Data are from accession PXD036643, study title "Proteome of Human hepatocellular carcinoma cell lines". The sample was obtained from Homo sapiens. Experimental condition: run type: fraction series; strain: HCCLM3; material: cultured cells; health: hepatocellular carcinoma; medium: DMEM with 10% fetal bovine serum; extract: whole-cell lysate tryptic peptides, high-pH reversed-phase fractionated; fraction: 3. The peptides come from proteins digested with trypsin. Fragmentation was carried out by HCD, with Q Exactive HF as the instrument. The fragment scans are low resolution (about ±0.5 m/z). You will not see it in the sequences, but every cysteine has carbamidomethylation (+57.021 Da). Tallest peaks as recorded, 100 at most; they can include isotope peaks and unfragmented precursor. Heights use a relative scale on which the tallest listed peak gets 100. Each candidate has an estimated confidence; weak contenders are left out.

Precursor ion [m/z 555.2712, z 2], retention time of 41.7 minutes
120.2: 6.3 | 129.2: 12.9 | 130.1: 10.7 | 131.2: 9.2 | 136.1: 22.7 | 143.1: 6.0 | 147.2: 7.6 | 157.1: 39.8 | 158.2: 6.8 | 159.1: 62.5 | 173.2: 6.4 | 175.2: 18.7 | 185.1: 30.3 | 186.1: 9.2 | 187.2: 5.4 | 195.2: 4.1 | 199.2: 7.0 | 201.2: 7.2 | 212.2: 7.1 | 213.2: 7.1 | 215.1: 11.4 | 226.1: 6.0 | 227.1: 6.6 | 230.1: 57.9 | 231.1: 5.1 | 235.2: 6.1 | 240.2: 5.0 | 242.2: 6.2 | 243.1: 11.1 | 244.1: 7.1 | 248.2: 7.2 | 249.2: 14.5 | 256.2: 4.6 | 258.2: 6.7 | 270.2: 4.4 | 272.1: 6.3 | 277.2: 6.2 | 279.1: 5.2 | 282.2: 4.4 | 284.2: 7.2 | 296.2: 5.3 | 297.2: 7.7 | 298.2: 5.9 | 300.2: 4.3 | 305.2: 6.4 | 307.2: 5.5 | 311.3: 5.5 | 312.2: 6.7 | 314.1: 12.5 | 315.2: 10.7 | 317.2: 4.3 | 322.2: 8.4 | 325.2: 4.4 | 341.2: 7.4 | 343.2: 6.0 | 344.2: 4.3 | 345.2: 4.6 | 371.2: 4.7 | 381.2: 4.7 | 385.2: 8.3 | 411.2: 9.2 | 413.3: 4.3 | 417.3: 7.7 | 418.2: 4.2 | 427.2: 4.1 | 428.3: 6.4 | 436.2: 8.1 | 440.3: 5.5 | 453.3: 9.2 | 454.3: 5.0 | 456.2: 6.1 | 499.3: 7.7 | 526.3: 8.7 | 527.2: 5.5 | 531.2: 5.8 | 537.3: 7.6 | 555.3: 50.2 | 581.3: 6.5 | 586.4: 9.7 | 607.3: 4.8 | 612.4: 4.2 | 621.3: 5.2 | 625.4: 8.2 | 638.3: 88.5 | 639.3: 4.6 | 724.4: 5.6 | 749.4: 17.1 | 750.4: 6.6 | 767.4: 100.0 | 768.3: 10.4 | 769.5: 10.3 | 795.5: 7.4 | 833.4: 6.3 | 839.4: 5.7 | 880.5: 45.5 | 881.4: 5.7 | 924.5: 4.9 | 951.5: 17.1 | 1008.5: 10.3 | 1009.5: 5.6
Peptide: TGALEGQMFR
ID confidence: 0.99
Other possibilities: nothing close
Calculated monoisotopic mass: 1108.5335 Da
Precursor error: -5.1 ppm
Cleavages seen: 9 of 9
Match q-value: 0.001
Neutral mass: 1108.528 Da
What each peak is: y1+ 175.2, y2+ 322.2, y3+ 453.3, y4+ 581.3, y5+ 638.3, y6+ 767.4, y7+ 880.5, y8+ 951.5, y9+ 1008.5, b2+ 159.1, b3+ 230.1, b4+ 343.2, y1-H2O+ 157.1, y2-NH3+ 305.2, y3-NH3+ 436.2, y5-NH3+ 621.3, y6-H2O+ 749.4, b3-H2O+ 212.2, b4-H2O+ 325.2, y6+ isotope 768.3, y7+ isotope 881.4, y9+ isotope 1009.5